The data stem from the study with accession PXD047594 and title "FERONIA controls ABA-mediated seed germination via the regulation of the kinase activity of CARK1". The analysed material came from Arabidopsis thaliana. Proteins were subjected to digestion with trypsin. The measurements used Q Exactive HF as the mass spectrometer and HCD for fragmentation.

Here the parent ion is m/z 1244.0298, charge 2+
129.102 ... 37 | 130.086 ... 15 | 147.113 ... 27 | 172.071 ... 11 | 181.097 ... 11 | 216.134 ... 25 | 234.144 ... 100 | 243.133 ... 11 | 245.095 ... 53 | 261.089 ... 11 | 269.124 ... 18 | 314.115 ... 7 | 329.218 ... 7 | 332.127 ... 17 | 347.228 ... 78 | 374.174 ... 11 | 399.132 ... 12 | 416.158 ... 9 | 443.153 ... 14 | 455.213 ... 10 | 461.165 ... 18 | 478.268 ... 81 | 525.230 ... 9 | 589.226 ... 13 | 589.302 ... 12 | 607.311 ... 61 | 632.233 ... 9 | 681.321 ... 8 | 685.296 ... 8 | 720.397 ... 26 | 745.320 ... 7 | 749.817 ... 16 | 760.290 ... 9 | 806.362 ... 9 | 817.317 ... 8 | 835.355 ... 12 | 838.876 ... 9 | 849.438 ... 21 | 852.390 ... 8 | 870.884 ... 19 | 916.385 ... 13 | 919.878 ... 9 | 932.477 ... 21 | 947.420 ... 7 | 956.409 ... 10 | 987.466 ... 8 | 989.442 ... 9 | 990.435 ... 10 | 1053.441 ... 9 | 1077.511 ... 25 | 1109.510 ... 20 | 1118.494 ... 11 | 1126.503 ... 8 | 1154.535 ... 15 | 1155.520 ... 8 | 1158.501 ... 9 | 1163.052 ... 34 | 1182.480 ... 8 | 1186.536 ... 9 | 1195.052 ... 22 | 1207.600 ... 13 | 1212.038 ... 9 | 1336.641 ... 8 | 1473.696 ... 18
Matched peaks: {"234.144": "y2", "478.268": "y4", "347.228": "y3", "607.311": "y5", "245.095": "int. PM(+15.99)", "129.102": "y1-H2O", "147.113": "y1", "720.397": "y6", "216.134": "y2-H2O", "1195.052": "precursor-H3PO4 2+", "932.477": "y8-H3PO4", "849.438": "y7", "1109.510": "y19-H3PO4 2+", "1473.696": "y12-H3PO4", "269.124": "b3", "332.127": "int. PM(+15.99)S", "130.086": "y1-NH3", "589.226": "int. PM(+15.99)SEQ", "916.385": "b9", "1207.600": "y10-H3PO4", "589.302": "y5-H2O", "835.355": "b15-H3PO4 2+", "399.132": "b4-NH3", "243.133": "int. EI", "172.071": "b2", "261.089": "int. EM", "374.174": "int. IEM", "956.409": "b17-H3PO4 2+", "989.442": "b10-CH4SO", "1212.038": "precursor-CH4SO 2+", "1158.501": "y9", "760.290": "b7", "632.233": "b6", "416.158": "b4", "1053.441": "b10", "1182.480": "b11", "1336.641": "y11-H3PO4", "817.317": "b8", "987.466": "y17-H3PO4 2+", "329.218": "y3-H2O", "314.115": "int. PM(+15.99)S-H2O"}
Peptide: GNPM(+15.99)SEQGVHEFQT(+79.97)EIEMLSK
Confidence in the match: probable
Could also be: -
Molecular formula: C101H160N27O40PS2 | Theoretical neutral mass: 2486.0495 Da | Precursor mass error: -1.8 ppm | Bond coverage: 17 of 20 | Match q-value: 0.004 | Stretches of unproven order: G1-N2, S5-E6, Q13-T14